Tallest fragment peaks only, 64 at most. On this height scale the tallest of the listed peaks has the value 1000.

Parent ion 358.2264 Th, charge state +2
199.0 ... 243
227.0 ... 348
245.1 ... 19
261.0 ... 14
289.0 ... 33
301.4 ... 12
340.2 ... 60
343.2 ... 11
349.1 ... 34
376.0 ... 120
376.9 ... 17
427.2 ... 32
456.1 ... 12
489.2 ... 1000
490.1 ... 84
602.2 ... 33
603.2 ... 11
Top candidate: IILSGGR (tentative); else IIISGGR (tentative); else LLISGGR (doubtful)
The I/L forms fit the peaks equally well.
Labelled peaks for the leading candidate: y3 289.0; y4 376.0; y5 489.2; y6 602.2; b2 227.0; b3 340.2; b4 427.2; a2 199.0; precursor-H2O²⁺ 349.1; y4 iso1 376.9; y5 iso1 490.1; y6 iso1 603.2

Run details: Sample source (organism): Rhizobium cf. leguminosarum. Recorded for this sample: material: whole cell lysate; treatment: sulfoquinovose. Digestion protease: trypsin. Run on LTQ Orbitrap Elite, fragmented with CID. Low-resolution MS/MS; allow 0.5 m/z on fragment masses.